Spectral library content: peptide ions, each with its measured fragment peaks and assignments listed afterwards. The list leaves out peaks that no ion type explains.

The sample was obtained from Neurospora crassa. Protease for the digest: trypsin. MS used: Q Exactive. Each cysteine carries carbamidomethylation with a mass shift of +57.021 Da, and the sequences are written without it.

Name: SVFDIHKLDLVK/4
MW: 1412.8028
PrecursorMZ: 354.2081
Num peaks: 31
110.072 26 H immonium
120.081 100 F immonium
129.103 20 y1-18
130.087 22 y1-17
147.113 22 y1
159.113 69 a2
187.108 5 b2
201.124 11 internal DI-28
223.157 2 internal IH-28
229.119 3 internal DI
235.107 4 internal FD-28
246.182 6 y2
251.151 6 internal IH
263.103 4 internal FD
266.161 7 internal HK
342.205 4 internal LDL
357.214 2 internal KLD
359.268 4 y3
366.178 7 internal DIH
379.245 2 internal IHK
426.770 15 y7(2+)
470.299 2 internal KLDL
474.293 3 y4
483.313 2 y8(2+)
494.272 5 internal DIHK
513.248 2 internal FDIH
540.825 5 y9(2+)
569.365 3 y5-18
587.378 6 y5
715.472 8 y6
852.531 2 y7
Posterior probability: 0.99